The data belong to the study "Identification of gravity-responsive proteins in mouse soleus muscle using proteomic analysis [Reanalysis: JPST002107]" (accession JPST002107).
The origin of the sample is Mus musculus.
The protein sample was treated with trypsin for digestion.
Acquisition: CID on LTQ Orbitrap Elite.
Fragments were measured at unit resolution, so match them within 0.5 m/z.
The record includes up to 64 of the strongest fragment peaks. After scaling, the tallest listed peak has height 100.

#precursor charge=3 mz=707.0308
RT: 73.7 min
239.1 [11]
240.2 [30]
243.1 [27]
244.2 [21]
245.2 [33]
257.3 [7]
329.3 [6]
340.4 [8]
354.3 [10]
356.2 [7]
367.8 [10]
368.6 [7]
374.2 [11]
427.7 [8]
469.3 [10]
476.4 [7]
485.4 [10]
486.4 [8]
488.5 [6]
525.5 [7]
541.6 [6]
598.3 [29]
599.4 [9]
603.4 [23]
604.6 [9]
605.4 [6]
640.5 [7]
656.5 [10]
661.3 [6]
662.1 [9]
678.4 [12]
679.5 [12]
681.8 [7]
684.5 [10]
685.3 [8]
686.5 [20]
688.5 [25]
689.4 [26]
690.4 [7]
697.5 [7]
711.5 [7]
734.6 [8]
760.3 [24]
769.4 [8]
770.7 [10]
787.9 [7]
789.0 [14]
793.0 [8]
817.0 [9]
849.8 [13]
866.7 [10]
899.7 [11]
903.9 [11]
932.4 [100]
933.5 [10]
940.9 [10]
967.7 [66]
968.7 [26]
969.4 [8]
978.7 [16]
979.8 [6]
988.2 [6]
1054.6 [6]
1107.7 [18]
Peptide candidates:
1. K[Carbamidomethyl]AGTQIENIEEDFRNGLK	toss-up
2. [Carbamidomethyl]-KAGTQIENIEEDFRNGLK	long shot
Ions assigned, taking the likeliest candidate: y6 = 734.6, y7 = 849.8, y8 = 978.7, y9 = 1107.7, y13²⁺ = 789.0, y15²⁺ = 903.9, y16²⁺ = 932.4, y17²⁺ = 967.7, b2 = 257.3, b6 = 656.5, b8 = 899.7, b2-NH3 = 240.2, b5-H2O = 525.5, b12-H2O²⁺ = 684.5, y8 iso1 = 979.8